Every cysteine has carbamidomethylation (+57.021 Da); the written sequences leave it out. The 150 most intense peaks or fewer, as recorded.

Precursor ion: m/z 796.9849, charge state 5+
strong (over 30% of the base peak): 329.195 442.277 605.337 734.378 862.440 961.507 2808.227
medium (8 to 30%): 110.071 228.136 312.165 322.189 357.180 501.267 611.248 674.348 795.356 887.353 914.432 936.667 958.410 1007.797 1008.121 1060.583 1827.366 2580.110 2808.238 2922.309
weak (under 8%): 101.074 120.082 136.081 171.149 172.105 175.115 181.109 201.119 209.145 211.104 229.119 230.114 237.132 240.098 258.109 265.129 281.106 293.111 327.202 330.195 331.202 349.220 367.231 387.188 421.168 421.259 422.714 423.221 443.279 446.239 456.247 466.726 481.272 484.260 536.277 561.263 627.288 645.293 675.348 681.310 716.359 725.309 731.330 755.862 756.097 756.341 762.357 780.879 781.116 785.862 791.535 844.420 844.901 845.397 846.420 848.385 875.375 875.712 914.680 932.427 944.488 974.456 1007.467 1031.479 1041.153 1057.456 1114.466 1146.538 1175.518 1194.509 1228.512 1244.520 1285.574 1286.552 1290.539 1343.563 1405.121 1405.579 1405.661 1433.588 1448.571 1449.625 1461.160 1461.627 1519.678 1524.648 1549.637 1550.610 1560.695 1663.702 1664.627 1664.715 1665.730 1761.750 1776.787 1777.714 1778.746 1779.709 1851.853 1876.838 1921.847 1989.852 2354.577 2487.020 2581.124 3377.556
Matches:
1) IAHVDGSDHVNGSAYGNGVAHFDGSDIDIVVQEYIPGR	fairly confident
Error: +3.9 ppm | Bond coverage: 18 of 37 | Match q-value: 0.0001 | Residues the ladder does not order: I1-H3, G6-D8, N11-S13, A14-Y15, G16-A20, H21-D26, I27-D28, P36-R38
Annotated peaks: H immonium (110.071), F immonium (120.082), internal-VQ (228.136), internal-DI (229.119), internal-QE-CO (230.114), internal-QE-H2O (240.098), internal-QE (258.109), internal-EY (293.111), y3-NH3+ (312.165), b3+ (322.189), internal-VVQ (327.202), y3+ (329.195), y3+ 13C (330.195), y3+ 13C2 (331.202), internal-VQE (357.180), b4+ (421.259), y7-H2O++ (422.714), y4+ (442.277), y4+ 13C (443.279), internal-VVQE (456.247), b5+ (536.277), y5+ (605.337), b13++ (645.293), y6-H2O+ (716.359), y6+ (734.378), b15++ (762.357), b8+ (795.356), y7-H2O+ (844.420), y7+ (862.440), b9+ (932.427), y8-NH3+ (944.488), y8+ (961.507), b29+++ (974.456), b30+++ (1007.467), b30+++ 13C (1007.797), b10+ (1031.479), y9+ (1060.583), b26++ (1290.539), b29++ (1461.160), b20+ (1921.847), b26+ (2580.110), b26+ 13C (2581.124), b28+ (2808.227)

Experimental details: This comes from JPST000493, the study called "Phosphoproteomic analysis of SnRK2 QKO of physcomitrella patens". Experimental condition: organism: Physcomitrella patens. Peptides were produced with trypsin as the protease. The spectra were recorded on TripleTOF 5600.